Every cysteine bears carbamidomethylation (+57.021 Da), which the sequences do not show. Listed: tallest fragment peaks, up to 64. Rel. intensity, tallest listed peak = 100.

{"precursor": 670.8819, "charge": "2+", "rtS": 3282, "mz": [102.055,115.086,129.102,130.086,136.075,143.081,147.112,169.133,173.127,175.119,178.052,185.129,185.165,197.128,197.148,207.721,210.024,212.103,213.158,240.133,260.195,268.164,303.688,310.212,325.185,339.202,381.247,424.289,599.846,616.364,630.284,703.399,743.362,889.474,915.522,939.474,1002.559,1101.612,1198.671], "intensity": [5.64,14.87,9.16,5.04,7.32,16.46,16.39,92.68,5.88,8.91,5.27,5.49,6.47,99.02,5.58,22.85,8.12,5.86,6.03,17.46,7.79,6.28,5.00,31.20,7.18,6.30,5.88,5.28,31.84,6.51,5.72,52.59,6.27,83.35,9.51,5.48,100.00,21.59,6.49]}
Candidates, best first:
* AAPVLWSQEVLK (confidence 99%)
Theoretical neutral mass: 1339.7500 Da | Precursor mass error: -0.6 ppm | Intensity explained: 84% | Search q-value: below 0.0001 | From protein: Arginine biosynthesis bifunctional protein ArgJ (argJ, A0A9R0P1Q8) | Residues: 49-60 | Measured neutral mass: 1339.749 Da
Peak annotations: 147.112 -> y1+; 260.195 -> y2+; 616.364 -> y5+; 703.399 -> y6+; 889.474 -> y7+; 1002.559 -> y8+; 1101.612 -> y9+; 1198.671 -> y10+; 599.846 -> y10++; 143.081 -> b2+; 240.133 -> b3+; 339.202 -> b4+; 129.102 -> y1-H2O+; 130.086 -> y1-NH3+; 115.086 -> a2+; 169.133 -> internal PV-CO; 185.165 -> internal VL-CO; 197.128 -> internal PV; 213.158 -> internal VL; 268.164 -> internal APV; 310.212 -> internal PVL; 381.247 -> internal APVL; 102.055 -> imm(E)

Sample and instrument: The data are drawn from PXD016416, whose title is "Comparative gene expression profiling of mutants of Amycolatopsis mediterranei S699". Taxonomy: Amycolatopsis mediterranei S699. Recorded for this sample: material: cells. Digestion enzyme: trypsin. The mass spectrometer was Q Exactive.